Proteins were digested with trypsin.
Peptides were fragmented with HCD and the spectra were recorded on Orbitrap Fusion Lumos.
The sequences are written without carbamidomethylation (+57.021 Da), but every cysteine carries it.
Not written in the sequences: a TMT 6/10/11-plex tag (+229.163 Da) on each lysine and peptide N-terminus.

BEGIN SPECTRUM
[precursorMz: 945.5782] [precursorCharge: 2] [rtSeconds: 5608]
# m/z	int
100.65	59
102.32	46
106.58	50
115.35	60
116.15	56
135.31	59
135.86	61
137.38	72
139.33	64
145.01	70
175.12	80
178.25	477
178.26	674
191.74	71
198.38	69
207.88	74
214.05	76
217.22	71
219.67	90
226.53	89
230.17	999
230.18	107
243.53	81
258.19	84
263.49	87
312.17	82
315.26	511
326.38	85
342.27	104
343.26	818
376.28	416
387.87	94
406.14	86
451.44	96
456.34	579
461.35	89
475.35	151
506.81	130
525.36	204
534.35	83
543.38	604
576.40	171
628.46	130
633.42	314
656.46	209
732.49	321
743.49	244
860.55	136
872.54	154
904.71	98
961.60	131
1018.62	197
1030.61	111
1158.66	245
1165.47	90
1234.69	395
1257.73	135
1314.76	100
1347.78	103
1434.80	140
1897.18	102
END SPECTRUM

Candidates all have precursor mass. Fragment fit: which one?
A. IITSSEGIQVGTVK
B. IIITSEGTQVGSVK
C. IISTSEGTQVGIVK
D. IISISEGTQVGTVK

D
A count of matched b and y ions gives 13 for A, 5 for B, 7 for C and 21 for D.

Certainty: near certain, 99%
Explained peaks: 376.28 -> y1 | 475.35 -> y2 | 576.40 -> y3 | 633.42 -> y4 | 732.49 -> y5 | 860.55 -> y6 | 961.60 -> y7 | 1018.62 -> y8 | 1234.69 -> y10 | 1347.78 -> y11 | 1434.80 -> y12 | 343.26 -> b1 | 456.34 -> b2 | 543.38 -> b3 | 656.46 -> b4 | 743.49 -> b5 | 872.54 -> b6 | 1030.61 -> b8 | 1158.66 -> b9 | 1257.73 -> b10 | 1314.76 -> b11 | 525.36 -> b3-H2O | 315.26 -> a1 | 628.46 -> a4 | 230.17 -> tag ion